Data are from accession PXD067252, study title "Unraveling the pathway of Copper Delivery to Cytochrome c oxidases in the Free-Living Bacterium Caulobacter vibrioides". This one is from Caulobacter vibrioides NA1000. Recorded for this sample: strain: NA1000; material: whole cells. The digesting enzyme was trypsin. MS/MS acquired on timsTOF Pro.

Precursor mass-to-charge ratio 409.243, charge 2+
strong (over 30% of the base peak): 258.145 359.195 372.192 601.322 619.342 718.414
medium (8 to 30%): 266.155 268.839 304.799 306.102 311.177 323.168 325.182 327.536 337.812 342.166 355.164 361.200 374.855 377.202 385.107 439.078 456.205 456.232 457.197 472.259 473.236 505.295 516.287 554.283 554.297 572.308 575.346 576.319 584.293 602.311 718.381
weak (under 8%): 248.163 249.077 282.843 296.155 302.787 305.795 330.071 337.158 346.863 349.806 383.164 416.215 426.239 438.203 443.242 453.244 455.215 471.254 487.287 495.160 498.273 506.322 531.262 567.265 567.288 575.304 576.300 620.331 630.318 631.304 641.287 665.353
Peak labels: 619.342 = y5, 718.414 = y6, 601.322 = y5-H2O, 359.195 = y3-H2O, 377.202 = y3, 505.295 = y4, 473.236 = int NKET, 602.311 = y5-NH3, 248.163 = y2, 296.155 = b3-NH3, 471.254 = int VNKE, 487.287 = y4-H2O
Possible identities:
1. VVNKETK - 0.98
Modified residues: none | Molecular formula: C35H64N10O12 | Calculated monoisotopic mass: 816.4705 Da | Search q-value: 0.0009 | Protein match: acetyl-CoA C-acyltransferase (CCNA_03575, A0A0H3CFB3)